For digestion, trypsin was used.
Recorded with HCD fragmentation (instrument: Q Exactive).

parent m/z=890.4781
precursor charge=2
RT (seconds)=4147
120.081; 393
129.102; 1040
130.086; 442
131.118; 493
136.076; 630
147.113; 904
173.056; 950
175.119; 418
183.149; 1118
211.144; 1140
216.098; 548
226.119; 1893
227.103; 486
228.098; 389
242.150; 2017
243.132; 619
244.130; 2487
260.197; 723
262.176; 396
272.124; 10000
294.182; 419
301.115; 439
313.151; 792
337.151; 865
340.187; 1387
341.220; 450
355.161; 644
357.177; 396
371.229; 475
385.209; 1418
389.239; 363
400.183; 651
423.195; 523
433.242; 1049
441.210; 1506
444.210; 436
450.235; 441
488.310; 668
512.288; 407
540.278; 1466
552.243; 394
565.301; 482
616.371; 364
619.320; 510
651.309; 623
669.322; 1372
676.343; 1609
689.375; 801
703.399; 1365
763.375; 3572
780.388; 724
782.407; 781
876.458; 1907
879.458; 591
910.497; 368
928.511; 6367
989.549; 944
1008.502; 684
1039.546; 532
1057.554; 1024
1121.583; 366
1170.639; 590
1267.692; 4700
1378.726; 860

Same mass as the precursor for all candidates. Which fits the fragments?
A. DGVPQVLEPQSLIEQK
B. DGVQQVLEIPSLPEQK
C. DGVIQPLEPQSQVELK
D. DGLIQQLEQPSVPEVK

C

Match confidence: confident
Interpreted peaks:
ion	m/z
y1-H2O+	129.102
y1-NH3+	130.086
y1+	147.113
b2+	173.056
PL-CO internal	183.149
PL internal	211.144
QS internal	216.098
QP internal	226.119
EP internal	227.103
IQ internal	242.150
LE internal	243.132
a3+	244.130
y2+	260.197
b3+	272.124
PQS internal	313.151
EPQ-H2O internal	337.151
PLE internal	340.187
VIQ internal	341.220
EPQ internal	355.161
QVE internal	357.177
y3-H2O+	371.229
b4+	385.209
y3+	389.239
PQSQ internal	441.210
SQVE internal	444.210
y4+	488.310
PQSQV internal	540.278
PLEPQ internal	565.301
y5+	616.371
PQSQVE internal	669.322
y12-H2O++	689.375
y6+	703.399
y8-H2O+	910.497
y8+	928.511
y9-H2O+	1039.546
y9+	1057.554
y10+	1170.639
y11+	1267.692
y12-NH3+	1378.726